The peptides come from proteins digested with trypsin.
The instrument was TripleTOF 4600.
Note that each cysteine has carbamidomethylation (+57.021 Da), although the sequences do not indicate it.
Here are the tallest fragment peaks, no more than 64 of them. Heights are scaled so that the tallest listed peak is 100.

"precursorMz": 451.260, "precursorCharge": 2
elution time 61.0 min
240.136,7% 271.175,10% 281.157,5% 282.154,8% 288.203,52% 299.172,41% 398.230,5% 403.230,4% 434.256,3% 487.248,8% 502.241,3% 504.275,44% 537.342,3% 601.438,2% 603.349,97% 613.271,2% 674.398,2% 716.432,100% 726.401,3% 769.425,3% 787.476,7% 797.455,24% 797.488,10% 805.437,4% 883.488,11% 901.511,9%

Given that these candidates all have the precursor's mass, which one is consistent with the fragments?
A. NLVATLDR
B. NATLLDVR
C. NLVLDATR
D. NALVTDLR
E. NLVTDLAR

Choose D, NALVTDLR. Matched b and y ions per candidate: 3 for A, 2 for B, 1 for C, 7 for D and 1 for E.

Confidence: almost certain
Fragment matches:
  271.175 a3
  288.203 y2
  299.172 b3
  403.230 y3
  487.248 y4-NH3
  504.275 y4
  603.349 y5
  716.432 y6
  787.476 y7
  901.511 parent